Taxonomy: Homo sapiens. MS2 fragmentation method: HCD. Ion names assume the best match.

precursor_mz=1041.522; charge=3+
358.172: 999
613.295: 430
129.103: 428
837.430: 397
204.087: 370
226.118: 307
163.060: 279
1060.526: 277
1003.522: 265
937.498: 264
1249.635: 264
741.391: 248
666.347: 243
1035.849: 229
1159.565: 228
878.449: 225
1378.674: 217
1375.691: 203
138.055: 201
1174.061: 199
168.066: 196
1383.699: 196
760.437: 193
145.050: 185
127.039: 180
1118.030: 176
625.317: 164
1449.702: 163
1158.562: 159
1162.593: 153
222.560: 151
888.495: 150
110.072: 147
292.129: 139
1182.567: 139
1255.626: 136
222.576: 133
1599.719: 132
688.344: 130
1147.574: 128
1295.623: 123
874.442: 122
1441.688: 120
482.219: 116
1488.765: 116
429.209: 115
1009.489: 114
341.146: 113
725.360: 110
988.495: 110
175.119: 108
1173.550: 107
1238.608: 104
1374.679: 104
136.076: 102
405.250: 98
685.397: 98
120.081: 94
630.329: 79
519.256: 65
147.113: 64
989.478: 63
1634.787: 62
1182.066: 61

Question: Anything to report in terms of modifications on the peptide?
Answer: No, none to report.

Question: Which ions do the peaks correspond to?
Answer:
358.172 → y4
429.209 → y5
613.295 → y7
741.391 → y8
878.449 → y9
1162.593 → y12
1249.635 → y13
625.317 → y13++
1378.674 → y14
1449.702 → y15
725.360 → y15++
1634.787 → y17
874.442 → y18++
988.495 → y20++
1118.030 → y23++
1182.066 → y24++
1238.608 → y25++
1295.623 → y26++
405.250 → b3
760.437 → b6
888.495 → b7
1003.522 → b8
1147.574 → b10
1375.691 → b12
688.344 → b12++
1488.765 → b13
837.430 → b15++
1009.489 → b19++
1255.626 → b23++
341.146 → y4-NH3
989.478 → y10-NH3
1173.550 → y24-NH3++
630.329 → b5-NH3
1374.679 → b26-NH3++
1035.849 → prec-NH3+++
226.118 → int. PQ
292.129 → int. YQ
519.256 → int. IYQN
110.072 → imm(H)
136.076 → imm(Y)
1174.061 → y24-NH3++ 13C
1182.567 → y24++ 13C

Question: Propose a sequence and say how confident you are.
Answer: KIYQNIQDGSLDLNAAESGVQHKPSAPQGG [99%]

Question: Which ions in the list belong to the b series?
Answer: b3, b6, b7, b8, b10, b12, b13, b15, b19 and b23.